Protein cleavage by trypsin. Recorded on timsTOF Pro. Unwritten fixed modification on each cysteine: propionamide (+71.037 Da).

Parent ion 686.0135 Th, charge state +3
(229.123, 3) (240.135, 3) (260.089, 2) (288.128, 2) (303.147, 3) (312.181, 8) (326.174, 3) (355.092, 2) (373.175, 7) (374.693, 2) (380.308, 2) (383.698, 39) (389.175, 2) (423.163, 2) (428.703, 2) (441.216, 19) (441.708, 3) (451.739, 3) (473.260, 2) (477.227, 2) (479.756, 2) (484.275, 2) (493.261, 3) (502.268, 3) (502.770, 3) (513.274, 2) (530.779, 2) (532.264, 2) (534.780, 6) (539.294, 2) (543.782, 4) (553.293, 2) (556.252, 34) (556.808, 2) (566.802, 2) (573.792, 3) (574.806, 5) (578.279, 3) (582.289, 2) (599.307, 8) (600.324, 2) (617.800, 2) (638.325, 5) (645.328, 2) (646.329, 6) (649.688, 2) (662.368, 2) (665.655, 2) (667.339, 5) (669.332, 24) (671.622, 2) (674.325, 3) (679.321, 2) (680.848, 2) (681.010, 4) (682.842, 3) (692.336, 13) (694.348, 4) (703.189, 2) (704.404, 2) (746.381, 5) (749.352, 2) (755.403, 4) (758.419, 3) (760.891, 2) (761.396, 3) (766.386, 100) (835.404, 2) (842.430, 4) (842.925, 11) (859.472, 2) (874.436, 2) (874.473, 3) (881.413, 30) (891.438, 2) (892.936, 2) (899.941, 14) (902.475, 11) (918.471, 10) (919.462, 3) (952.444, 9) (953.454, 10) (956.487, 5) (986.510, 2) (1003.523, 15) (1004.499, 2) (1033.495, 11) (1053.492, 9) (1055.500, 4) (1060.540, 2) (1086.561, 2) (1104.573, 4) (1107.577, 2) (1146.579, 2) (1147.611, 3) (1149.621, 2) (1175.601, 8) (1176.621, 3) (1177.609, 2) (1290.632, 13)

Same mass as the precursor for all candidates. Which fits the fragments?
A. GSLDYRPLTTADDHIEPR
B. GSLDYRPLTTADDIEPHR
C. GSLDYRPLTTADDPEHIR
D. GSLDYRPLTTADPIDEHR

Which one? D, GSLDYRPLTTADPIDEHR.

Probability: 99%
Annotation:
766.386  y6
383.698  y6++
556.252  y4
881.413  y7
669.332  y5
441.216  y3
1003.523  b9
899.941  y15++
692.336  b6
1290.632  b12
902.475  b8
953.454  y8 13C
1053.492  y9
952.444  y8
599.307  PLTTAD internal
312.181  y2
1175.601  b11
373.175  b4
956.487  y16++
842.430  y14++
694.348  b13++
543.782  b10-H2O++
1104.573  b10
674.325  b6-H2O
502.770  b9++ 13C
493.261  b9-H2O++
682.842  y12++
451.739  b8++
326.174  DPI internal
240.135  b3-H2O
761.396  y13++ 13C
1147.611  a11
502.268  b9++
374.693  y6-H2O++
760.891  y13++
749.352  y6-NH3
484.275  PLTTA internal
1086.561  b10-H2O
891.438  y15-NH3++
986.510  b9-NH3